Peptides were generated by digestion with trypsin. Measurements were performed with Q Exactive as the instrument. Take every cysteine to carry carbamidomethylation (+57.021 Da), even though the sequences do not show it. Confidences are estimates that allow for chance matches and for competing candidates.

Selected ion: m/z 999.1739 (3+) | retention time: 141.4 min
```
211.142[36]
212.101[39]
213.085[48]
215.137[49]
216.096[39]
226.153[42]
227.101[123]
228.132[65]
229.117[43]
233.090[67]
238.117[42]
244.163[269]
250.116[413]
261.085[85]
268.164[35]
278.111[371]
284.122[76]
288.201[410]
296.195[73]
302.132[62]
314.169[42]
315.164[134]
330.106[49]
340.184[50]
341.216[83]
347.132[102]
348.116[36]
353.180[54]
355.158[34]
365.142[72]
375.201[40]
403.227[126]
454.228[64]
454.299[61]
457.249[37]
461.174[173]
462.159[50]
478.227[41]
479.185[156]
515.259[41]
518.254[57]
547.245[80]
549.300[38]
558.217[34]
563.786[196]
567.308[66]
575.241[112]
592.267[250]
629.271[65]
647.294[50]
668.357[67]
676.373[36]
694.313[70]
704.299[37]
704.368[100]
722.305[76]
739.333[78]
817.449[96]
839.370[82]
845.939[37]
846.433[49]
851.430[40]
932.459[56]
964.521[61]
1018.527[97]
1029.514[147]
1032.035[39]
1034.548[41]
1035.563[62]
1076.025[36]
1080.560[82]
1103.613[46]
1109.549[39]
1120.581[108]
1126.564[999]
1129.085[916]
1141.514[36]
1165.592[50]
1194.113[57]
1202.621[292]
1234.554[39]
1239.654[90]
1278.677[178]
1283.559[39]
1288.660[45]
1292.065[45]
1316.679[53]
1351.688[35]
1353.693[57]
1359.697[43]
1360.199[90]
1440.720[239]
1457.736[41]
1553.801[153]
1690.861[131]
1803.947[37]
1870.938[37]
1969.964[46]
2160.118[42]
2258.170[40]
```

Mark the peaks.
288.201 y2, 403.227 y3, 518.254 y4, 647.294 y5, 932.459 y8, 1029.514 y9, 515.259 y9(2+), 1126.564 y10, 563.786 y10(2+), 1239.654 y11, 1353.693 y12, 1440.720 y13, 1553.801 y14, 1690.861 y15, 845.939 y15(2+), 1803.947 y16, 1032.035 y19(2+), 2160.118 y20, 1080.560 y20(2+), 1129.085 y21(2+), 1202.621 y22(2+), 1359.697 y25(2+), 278.111 b2, 365.142 b3, 479.185 b4, 592.267 b5, 739.333 b6, 1120.581 y21-NH3(2+), 1194.113 y22-NH3(2+), 261.085 b2-NH3, 347.132 b3-H2O, 348.116 b3-NH3, 461.174 b4-H2O, 462.159 b4-NH3, 575.241 b5-NH3, 722.305 b6-NH3, 250.116 a2, 211.142 internal IP, 215.137 internal TL, 228.132 internal NI, 229.117 internal VE, 315.164 internal SNI, 353.180 internal PPSA, 375.201 internal NIF, 454.228 internal PPSAT, 478.227 internal YSNI, 567.308 internal PPSATL, 1360.199 y25(2+) isotope

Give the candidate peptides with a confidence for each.
NYSNIFPPSATLHLSNIPPSVVEDDLR
Probability: 99%
Other possibilities: none close

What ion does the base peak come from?
At m/z 1126.564 the ion is y10, which denotes the last 10 residues (PPSVVEDDLR), charge 1+.